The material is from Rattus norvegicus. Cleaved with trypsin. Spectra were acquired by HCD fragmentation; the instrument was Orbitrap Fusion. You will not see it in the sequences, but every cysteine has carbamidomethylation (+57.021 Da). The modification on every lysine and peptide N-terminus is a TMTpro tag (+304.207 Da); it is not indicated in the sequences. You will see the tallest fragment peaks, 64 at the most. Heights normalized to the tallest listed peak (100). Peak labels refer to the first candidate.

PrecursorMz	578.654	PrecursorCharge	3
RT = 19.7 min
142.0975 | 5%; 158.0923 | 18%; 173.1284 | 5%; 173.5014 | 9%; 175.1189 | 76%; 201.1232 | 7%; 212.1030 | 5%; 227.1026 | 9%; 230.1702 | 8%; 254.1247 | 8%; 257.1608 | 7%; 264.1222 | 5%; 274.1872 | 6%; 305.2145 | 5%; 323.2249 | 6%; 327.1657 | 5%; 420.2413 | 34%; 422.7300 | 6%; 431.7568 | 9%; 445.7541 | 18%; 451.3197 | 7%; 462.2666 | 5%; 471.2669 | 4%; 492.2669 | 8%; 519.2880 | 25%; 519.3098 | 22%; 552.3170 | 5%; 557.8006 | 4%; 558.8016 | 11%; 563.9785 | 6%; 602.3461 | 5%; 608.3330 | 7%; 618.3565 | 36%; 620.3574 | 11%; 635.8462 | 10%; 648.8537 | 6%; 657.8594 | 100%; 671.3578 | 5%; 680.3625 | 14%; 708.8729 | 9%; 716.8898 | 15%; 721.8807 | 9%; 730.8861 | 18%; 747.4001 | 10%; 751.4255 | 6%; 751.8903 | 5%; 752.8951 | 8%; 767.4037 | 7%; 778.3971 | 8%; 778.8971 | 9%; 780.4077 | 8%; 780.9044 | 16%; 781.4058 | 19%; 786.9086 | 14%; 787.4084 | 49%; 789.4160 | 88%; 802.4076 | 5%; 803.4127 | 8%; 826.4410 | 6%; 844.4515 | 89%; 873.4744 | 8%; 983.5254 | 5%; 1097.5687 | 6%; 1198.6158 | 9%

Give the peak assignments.
- y1+ +R, 175.1189
- y2+ +V, 274.1872
- y4+ +ST, 462.2666
- y5+ +G, 519.2880
- y6+ +V, 618.3565
- y7+ +E, 747.4001
- y8+ +P, 844.4515
- y8++, 422.7300
- y10++ +NR, 557.8006
- y12++ +VT, 657.8594
- b1+ +D, 420.2413
- b2+ +V, 519.3098
- b3+ +T, 620.3574
- b5++ +NR, 445.7541
- b7++ +PE, 558.8016
- b8++ +V, 608.3330
- b10++ +GS, 680.3625
- b11++ +T, 730.8861
- y1-NH3+, 158.0923
- y2-NH3+, 257.1608
- y8-H2O+, 826.4410
- y9-NH3+, 983.5254
- y9-NH3++, 492.2669
- y10-NH3+, 1097.5687
- y12-H2O++, 648.8537
- b3-H2O+, 602.3461
- b5-NH3+, 873.4744
- b10-H2O++, 671.3578
- b11-H2O++, 721.8807
- int VT-CO, 173.1284
- int VT, 201.1232
- int PE, 227.1026
- int VTNR, 471.2669
- tag ion, 305.2145

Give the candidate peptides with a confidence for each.
DVTNRPEVGSTVR
Match probability: 0.99
Close rivals: none